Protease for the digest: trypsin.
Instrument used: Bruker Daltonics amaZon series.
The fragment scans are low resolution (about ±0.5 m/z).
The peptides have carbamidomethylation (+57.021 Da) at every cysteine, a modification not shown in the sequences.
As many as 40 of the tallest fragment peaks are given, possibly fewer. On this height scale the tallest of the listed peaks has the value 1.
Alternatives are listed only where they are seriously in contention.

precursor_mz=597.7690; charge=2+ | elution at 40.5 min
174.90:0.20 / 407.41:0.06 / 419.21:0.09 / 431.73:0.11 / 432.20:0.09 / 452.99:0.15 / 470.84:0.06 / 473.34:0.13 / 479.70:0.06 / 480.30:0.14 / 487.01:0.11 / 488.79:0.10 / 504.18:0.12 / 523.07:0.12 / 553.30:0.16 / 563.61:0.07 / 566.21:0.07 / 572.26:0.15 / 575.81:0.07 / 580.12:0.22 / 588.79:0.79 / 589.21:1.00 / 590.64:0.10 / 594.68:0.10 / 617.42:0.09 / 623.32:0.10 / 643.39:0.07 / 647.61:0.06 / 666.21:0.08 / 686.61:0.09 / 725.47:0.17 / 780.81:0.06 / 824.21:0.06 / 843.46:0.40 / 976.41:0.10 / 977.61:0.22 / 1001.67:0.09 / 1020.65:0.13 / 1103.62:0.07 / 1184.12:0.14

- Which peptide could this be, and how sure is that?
  AFDHTAVYDR
Confidence: confident, 98%

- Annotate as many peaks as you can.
  174.90 (y1+) | 623.32 (y5+) | 976.41 (y8+) | 488.79 (y8++) | 572.26 (b5+) | 643.39 (b6+) | 1020.65 (b9+) | 843.46 (y7-H2O+) | 479.70 (y8-H2O++) | 553.30 (y9-H2O++) | 452.99 (y3+ or b4-H2O+) | 589.21 (prec-H2O++)